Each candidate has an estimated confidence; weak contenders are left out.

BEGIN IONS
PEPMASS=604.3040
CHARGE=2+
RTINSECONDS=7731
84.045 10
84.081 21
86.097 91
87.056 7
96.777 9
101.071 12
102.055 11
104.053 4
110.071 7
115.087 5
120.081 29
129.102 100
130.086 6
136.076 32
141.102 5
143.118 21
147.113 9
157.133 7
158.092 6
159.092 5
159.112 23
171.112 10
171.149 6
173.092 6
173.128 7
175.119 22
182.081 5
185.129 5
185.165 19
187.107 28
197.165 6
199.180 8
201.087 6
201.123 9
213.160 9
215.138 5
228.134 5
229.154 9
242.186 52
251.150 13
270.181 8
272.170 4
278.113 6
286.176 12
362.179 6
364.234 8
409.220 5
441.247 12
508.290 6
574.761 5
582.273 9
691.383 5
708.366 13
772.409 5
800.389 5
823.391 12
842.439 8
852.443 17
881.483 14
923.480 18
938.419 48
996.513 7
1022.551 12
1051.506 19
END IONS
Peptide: [Carbamidomethyl]-VLDDAEVFSR
Estimated confidence: 80%
Next best: none of these 20%
Assigned peaks: 84.045 imm E-H2O, 86.097 imm L/I, 102.055 imm E, 120.081 imm F, 129.102 a1, 158.092 y1-NH3, 173.092 int(AE-CO), 175.119 y1, 201.087 int(AE), 242.186 a2, 270.181 b2, 409.220 y3, 508.290 y4, 708.366 y6, 823.391 y7, 938.419 y8, 1051.506 y9

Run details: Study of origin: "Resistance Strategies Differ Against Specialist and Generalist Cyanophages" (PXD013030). The digest was prepared with trypsin. Peptides were fragmented with HCD and the spectra were recorded on Q Exactive.